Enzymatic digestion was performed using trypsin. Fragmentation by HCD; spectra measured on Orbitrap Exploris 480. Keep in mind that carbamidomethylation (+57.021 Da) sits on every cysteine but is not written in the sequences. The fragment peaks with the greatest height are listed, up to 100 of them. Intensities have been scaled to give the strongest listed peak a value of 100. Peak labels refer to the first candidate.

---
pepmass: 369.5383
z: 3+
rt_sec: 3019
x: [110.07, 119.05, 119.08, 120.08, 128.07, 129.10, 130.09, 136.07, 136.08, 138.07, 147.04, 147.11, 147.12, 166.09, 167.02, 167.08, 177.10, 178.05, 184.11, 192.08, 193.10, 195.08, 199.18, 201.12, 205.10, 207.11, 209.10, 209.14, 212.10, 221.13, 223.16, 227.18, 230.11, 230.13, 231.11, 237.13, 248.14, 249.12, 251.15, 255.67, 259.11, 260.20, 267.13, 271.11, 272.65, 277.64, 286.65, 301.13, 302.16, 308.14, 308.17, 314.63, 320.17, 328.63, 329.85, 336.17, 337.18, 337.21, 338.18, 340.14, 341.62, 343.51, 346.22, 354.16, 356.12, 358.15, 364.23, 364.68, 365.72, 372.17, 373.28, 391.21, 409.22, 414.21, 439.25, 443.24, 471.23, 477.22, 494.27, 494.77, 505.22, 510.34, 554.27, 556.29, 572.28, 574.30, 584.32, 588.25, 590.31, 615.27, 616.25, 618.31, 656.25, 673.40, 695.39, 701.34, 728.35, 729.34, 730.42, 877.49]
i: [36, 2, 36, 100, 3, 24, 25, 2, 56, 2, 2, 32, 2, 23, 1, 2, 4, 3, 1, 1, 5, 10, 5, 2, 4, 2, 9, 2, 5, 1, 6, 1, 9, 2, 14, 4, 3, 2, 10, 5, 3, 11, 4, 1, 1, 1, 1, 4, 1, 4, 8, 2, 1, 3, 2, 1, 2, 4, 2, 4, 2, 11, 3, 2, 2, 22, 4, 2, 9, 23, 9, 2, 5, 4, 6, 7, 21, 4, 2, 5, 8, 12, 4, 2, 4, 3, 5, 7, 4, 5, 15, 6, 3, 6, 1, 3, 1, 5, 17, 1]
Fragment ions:
ion	m/z
y1 +K	147.11
y2 +I	260.20
y3 +I	373.28
y4 +H	510.34
y4++	255.67
y5 +Y	673.40
y5++	337.21
y6 +G	730.42
y6++	365.72
y7 +F	877.49
y7++	439.25
b2 +TQ	230.11
y1-H2O	129.10
y1-NH3	130.09
y8-NH3++	494.77
b2-H2O	212.10
internal FG-CO	177.10
internal II-CO	199.18
internal FG	205.10
internal HI-CO	223.16
internal II	227.18
internal HI	251.15
internal YH	301.13
internal GYH	358.15
internal HII	364.23
internal YHI	414.21
internal GYHI	471.23
internal FGYH	505.22
imm. H	110.07
imm. F	120.08
imm. Y	136.08
Likeliest peptide: TQFGYHIIK
Estimated confidence: 99%
Modified residues: none | Chemical formula: C53H79N13O13 | Calculated mass: 1105.5920 Da | Precursor mass error: +0.9 ppm | Cleavages seen: 7 of 8 | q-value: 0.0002